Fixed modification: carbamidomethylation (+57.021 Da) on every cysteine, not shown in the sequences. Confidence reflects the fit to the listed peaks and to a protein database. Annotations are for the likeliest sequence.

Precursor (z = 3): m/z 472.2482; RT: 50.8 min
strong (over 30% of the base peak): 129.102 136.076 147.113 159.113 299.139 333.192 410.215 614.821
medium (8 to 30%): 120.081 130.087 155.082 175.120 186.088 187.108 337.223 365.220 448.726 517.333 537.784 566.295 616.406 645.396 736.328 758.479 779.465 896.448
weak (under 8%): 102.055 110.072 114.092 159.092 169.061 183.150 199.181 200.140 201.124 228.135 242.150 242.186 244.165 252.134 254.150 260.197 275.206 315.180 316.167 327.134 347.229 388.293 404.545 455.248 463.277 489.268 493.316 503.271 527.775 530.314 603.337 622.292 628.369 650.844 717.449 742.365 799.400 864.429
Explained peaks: 147.11 = y1 +K, 333.19 = y2 +W, 736.33 = y6, 864.43 = y7 +K, 537.78 = y9(2+) +PL, 566.30 = y10(2+) +G, 614.82 = y11(2+) +P, 410.22 = y11(3+), 187.11 = b2 +SV, 129.10 = y1-H2O, 130.09 = y1-NH3, 315.18 = y2-H2O, 316.17 = y2-NH3, 159.11 = a2, 252.13 = internal-PGP, 254.15 = internal-VPG, 365.22 = internal-PGPL, 493.32 = internal-PGPLK, 159.09 = Imm-W
Hits: {"SVPGPLKNSSDWK": 0.99}
Formula: C63H99N17O20; Monoisotopic mass: 1413.7252 Da; Precursor error: -1.7 ppm; Share of listed intensity explained: 50%; Organism: Homo sapiens; Observed mass: 1413.723 Da; Order taken from the database: S1-V2, P5-L6, N8-D11

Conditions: Source species: Homo sapiens. Sample conditions: material: cultured breast cancer cells. Proteolytic enzyme: trypsin. Fragmentation method: HCD.